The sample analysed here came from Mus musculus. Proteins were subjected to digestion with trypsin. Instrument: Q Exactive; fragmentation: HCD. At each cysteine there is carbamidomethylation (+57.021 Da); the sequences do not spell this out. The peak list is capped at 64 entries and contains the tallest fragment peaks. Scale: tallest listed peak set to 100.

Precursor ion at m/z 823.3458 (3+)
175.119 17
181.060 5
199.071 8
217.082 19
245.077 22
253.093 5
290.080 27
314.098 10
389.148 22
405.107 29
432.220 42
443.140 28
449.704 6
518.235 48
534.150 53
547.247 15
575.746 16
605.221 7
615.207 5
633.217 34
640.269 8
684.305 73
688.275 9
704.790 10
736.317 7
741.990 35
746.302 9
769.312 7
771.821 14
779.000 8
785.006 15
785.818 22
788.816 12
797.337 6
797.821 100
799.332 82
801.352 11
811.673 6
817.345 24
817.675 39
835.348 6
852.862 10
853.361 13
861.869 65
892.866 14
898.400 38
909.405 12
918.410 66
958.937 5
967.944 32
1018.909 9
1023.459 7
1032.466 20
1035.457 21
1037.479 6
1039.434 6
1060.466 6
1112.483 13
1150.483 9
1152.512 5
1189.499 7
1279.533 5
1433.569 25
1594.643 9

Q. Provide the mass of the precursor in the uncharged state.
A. 2467.016 Da, i.e. (m/z − 1.00728) × 3.

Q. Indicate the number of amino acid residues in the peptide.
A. A total of 20 residues.

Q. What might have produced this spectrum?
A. DECEVLKGEEEDHVDHDQER (very strong, 99%)

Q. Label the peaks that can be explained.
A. 175.119 is y1, 432.220 is y3, 547.247 is y4, 684.305 is y5, 799.332 is y6, 898.400 is y7, 449.704 is y7++, 1035.457 is y8, 518.235 is y8++, 1150.483 is y9, 575.746 is y9++, 1279.533 is y10, 640.269 is y10++, 704.790 is y11++, 769.312 is y12++, 1594.643 is y13, 797.821 is y13++, 861.869 is y14++, 918.410 is y15++, 967.944 is y16++, 1032.466 is y17++, 1112.483 is y18++, 741.990 is y18+++, 785.006 is y19+++, 245.077 is b2, 405.107 is b3, 534.150 is b4, 633.217 is b5, 746.302 is b6, 1060.466 is b9, 1189.499 is b10, 1433.569 is b12, 785.818 is b13++, 835.348 is b14++, 892.866 is b15++, 1018.909 is b17++, 788.816 is y13-H2O++, 852.862 is y14-H2O++, 853.361 is y14-NH3++, 909.405 is y15-H2O++, 958.937 is y16-H2O++, 1023.459 is y17-H2O++, 615.207 is b5-H2O, 217.082 is a2, 605.221 is a5, 817.345 is precursor-H2O+++, 817.675 is precursor-NH3+++, 253.093 is int. DH, 290.080 is int. EC, 389.148 is int. CEV